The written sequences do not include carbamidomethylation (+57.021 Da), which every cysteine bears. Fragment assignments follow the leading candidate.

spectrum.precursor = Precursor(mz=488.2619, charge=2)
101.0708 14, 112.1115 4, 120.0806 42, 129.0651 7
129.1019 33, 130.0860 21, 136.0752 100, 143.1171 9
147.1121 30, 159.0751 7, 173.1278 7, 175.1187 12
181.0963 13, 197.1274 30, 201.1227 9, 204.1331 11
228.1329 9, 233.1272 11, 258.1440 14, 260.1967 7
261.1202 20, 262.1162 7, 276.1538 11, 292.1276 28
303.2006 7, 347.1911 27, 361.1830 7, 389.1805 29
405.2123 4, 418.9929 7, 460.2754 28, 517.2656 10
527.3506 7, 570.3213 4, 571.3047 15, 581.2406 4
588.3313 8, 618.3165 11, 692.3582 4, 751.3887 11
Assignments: 147.1121 is y1, 276.1538 is y2, 347.1911 is y3, 460.2754 is y4, 588.3313 is y5, 751.3887 is y6, 129.1019 is y1-H2O, 130.0860 is y1-NH3, 258.1440 is y2-H2O, 570.3213 is y5-H2O, 571.3047 is y5-NH3, 197.1274 is a2, 292.1276 is int(YQ), 405.2123 is int(IYQ), 101.0708 is imm(Q), 136.0752 is imm(Y)
Call: (-17.03)-QIYQIAEK - 99%
Mods: cyclisation to pyroglutamate on the N-terminus; Chemical formula: C45H70N10O14; Calculated mass: 974.5073 Da; Precursor error: +2.0 ppm; Cleavages seen: 6 of 7; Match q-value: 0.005; Protein: Ras GTPase-activating-like protein rgaA (rgaA, Q54K32); Position in protein: 378-385; Taxon: Dictyostelium discoideum; Precursor neutral mass: 974.509 Da

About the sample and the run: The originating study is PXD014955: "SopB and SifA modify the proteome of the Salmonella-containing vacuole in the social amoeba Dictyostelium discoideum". The study covers Dictyostelium discoideum and Salmonella enterica subsp. enterica serovar Typhimurium str. 14028S. Vacuole-enriched fractions run on NuPAGE 4-12% gel, each lane cut into 10 slices, reduced, alkylated, in-gel trypsin digestion, C18 desalting; nano-LC (EASY-nLC 1000, 15 cm C18, 30 min gradient) on Q Exactive Plus, DDA top-10 HCD. Experimental condition: fraction: gel slice 4. The protease used was trypsin. How were the ions fragmented? By HCD.